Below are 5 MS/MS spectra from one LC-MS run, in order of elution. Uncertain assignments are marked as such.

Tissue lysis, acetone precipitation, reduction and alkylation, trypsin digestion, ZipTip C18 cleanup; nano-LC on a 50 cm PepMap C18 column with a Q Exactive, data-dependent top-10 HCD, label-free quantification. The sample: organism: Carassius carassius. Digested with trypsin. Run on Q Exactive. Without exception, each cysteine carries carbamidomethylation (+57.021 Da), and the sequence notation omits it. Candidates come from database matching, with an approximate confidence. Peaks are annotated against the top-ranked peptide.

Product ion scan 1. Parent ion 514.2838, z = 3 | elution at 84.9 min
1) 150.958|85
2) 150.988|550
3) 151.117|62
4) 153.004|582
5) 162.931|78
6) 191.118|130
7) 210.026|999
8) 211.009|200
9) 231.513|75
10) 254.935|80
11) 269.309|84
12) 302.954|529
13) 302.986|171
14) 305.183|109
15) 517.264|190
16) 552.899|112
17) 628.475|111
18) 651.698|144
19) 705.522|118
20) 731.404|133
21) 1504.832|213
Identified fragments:
305.183 y3 +GTK
517.264 y5 +PD
731.404 y7 +TL
191.118 a2
Possible identities:
1) FAEIVHLTLPDGTK (60%)
2) anything else (40%)
Observed mass: 1539.830 Da

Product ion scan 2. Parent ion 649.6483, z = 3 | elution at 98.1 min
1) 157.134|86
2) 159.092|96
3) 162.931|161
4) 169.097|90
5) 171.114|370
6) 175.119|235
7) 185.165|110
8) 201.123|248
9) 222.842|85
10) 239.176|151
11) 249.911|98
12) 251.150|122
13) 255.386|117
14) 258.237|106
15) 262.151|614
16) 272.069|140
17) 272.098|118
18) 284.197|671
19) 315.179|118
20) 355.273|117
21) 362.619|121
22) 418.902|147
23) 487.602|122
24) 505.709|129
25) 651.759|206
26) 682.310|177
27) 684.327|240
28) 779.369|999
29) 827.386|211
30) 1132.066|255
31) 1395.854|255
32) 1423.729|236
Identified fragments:
175.119 y1 +R
262.151 y2 +S
682.310 y6
779.369 y7 +P
284.197 b3 +LAV
157.134 a2
169.097 internal PA
171.114 internal AV
Possible identities:
1) LAVGKYEEMFPAFSDSR (90%)
Matched intensity: 47% | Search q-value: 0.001 | Observed mass: 1945.923 Da

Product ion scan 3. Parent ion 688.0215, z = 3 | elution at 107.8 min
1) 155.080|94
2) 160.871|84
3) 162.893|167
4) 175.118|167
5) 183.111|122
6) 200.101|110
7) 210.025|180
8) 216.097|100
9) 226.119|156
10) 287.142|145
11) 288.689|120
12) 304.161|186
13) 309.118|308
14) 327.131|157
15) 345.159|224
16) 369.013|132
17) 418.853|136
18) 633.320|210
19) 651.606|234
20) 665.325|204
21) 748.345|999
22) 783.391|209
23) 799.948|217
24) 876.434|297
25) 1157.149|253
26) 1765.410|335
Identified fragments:
175.118 y1 +R
304.161 y2 +E
633.320 y5 +LSE
748.345 y6 +D
876.434 y7 +K
327.131 b3 +[Gln->pyro-Glu]-QSQ
309.118 b3-H2O
216.097 internal SQ
Possible identities:
1) [Gln->pyro-Glu]-QSQVDKLYAGLKDLSEER (90%)
Matched intensity: 44% | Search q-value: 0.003 | Observed mass: 2061.043 Da

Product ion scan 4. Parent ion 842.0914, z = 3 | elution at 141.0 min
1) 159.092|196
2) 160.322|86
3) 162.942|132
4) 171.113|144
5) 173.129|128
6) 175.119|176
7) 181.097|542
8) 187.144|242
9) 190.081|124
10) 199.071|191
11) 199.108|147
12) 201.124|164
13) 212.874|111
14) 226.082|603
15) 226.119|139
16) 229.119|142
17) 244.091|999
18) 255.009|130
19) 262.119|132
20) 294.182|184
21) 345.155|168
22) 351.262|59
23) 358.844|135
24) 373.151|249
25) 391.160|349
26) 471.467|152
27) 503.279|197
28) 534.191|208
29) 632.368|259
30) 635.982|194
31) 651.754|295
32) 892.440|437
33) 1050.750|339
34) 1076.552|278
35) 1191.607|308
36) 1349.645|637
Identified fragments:
632.368 y5
1076.552 y9
1349.645 y12 +SAD
244.091 b2 +EN
391.160 b3 +F
226.082 b2-H2O
373.151 b3-H2O
171.113 internal PT-CO
173.129 internal IS-CO
181.097 internal PT-H2O
199.108 internal PT
201.124 internal IS
262.119 internal NF
Possible identities:
1) ENFIPTIVNFSADEISDSIREK (90%)
Matched intensity: 52% | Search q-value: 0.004 | Observed mass: 2523.252 Da

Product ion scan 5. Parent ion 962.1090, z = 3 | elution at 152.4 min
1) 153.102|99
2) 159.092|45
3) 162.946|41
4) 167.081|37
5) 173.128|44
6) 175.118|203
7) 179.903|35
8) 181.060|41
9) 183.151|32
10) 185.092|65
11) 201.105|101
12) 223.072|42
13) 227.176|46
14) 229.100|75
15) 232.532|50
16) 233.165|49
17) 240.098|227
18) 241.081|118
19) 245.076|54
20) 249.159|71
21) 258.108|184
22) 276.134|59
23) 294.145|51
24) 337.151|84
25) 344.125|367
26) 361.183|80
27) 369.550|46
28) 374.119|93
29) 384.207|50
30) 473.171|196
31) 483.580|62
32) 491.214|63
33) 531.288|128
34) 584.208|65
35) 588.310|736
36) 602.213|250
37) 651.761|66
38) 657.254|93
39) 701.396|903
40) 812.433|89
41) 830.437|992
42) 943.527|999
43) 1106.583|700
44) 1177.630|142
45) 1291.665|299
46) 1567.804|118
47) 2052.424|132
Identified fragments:
175.118 y1 +R
361.183 y3 +GE
531.288 y5 +GL
588.310 y6 +G
701.396 y7 +L
830.437 y8 +E
943.527 y9 +L
1106.583 y10 +Y
1177.630 y11 +A
1291.665 y12 +N
258.108 b2 +EQ
812.433 y8-H2O
240.098 b2-H2O
241.081 b2-NH3
337.151 b3-H2O
584.208 b5-NH3
201.105 internal PM-CO
229.100 internal PM
245.076 internal DE
276.134 internal FQ
344.125 internal PMD
374.119 internal DEE
473.171 internal PMDE
602.213 internal PMDEE
Possible identities:
1) EQPMDEEMKEAFQNAYLELGGLGER (90%)
Matched intensity: 84% | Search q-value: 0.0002 | Observed mass: 2883.305 Da